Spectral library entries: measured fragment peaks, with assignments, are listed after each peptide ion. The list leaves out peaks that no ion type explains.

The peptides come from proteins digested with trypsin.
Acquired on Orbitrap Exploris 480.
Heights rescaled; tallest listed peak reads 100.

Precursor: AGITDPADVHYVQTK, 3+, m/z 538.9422
mz:129.065 | rel_int:21 | label:b2+
mz:129.102 | rel_int:88 | label:y1-H2O+
mz:130.086 | rel_int:18 | label:y1-NH3+
mz:136.075 | rel_int:99 | label:immonium Y
mz:147.112 | rel_int:49 | label:y1+
mz:242.150 | rel_int:14 | label:b3+
mz:248.160 | rel_int:14 | label:y2+
mz:284.124 | rel_int:23 | label:internal DPA
mz:475.279 | rel_int:15 | label:y4+
mz:530.779 | rel_int:16 | label:y9++
mz:579.300 | rel_int:100 | label:y10++
mz:638.350 | rel_int:25 | label:y5+
mz:775.403 | rel_int:33 | label:y6+
mz:989.489 | rel_int:17 | label:y8+
mz:1157.574 | rel_int:19 | label:y10+
Match confidence: very strong